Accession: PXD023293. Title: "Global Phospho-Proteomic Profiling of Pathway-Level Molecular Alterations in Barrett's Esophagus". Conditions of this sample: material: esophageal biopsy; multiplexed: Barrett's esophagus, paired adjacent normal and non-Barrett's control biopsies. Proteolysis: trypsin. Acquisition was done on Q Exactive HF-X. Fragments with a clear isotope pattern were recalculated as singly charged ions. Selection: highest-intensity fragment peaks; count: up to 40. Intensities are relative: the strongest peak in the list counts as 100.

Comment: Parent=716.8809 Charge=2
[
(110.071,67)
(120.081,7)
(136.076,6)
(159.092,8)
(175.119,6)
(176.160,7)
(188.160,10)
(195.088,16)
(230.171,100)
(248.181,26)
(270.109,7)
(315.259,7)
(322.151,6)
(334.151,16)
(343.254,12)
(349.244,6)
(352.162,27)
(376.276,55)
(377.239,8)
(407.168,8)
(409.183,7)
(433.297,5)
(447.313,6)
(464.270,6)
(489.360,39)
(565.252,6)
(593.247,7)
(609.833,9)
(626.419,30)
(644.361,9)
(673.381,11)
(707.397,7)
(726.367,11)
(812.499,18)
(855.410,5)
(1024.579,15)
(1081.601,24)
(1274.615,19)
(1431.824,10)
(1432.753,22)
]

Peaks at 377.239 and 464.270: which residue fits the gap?
Gap: 87.031 | Match: serine (S) | Residue mass: 87.032

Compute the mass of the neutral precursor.
Computed: 1431.747 Da. Method: (m/z − 1.00728) × 2.

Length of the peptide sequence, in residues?
Residue count: 8.

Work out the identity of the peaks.
376.276 y1, 447.313 y2, 707.397 y4, 377.239 b1, 464.270 b2, 726.367 b4, 855.410 b5, 349.244 a1, 1432.753 p, 120.081 Imm-F, 230.171 tag ion

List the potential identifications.
(tmt)-FSFDEMAK(tmt) (high, 99%)

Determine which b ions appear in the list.
b1, b2, b4 and b5.

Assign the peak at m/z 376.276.
Ion y1 is the peak at m/z 376.276: the last residue (K), charge 1+.

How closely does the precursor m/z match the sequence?
Calculated m/z: 716.8810; error: -0.1 ppm.